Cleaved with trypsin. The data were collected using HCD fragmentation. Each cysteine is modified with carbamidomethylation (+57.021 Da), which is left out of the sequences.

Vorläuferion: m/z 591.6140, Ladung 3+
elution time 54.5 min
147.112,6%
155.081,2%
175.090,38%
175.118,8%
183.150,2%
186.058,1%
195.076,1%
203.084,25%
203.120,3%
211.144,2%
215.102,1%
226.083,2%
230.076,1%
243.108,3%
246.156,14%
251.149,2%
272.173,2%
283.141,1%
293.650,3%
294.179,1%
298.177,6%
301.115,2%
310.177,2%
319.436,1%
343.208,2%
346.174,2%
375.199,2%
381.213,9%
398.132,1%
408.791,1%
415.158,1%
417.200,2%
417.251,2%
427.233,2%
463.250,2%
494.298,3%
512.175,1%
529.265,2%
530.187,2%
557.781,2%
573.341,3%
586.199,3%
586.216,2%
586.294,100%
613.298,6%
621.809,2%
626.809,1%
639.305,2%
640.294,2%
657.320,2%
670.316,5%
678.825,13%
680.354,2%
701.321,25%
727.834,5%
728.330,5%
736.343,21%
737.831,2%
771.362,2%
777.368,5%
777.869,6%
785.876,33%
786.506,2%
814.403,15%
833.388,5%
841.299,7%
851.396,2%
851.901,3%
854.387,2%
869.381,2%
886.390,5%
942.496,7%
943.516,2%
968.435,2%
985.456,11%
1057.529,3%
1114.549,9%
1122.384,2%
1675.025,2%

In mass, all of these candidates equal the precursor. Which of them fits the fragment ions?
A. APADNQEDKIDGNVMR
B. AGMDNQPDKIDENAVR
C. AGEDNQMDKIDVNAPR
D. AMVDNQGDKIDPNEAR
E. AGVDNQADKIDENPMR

Answer: D (AMVDNQGDKIDPNEAR).

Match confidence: firm
Peak labels: 175.090: a2, 175.118: y1, 203.084: b2, 215.102: int(VD), 230.076: int(DN), 243.108: int(NQ), 246.156: y2, 293.650: y5(2+), 301.115: int(QGD), 375.199: y3, 415.158: int(DNQG), 529.265: y9(2+), 557.781: y10(2+), 586.294: y5, 613.298: y11-NH3(2+), 621.809: y11(2+), 670.316: y12-NH3(2+), 678.825: y12(2+), 701.321: y6, 727.834: y13-NH3(2+), 728.330: y13-NH3(2+) 13C, 736.343: y13(2+), 777.368: y14-NH3(2+), 777.869: y14-NH3(2+) 13C, 785.876: y14(2+), 814.403: y7, 851.396: y15(2+), 851.901: y15(2+) 13C, 942.496: y8, 1057.529: y9, 1114.549: y10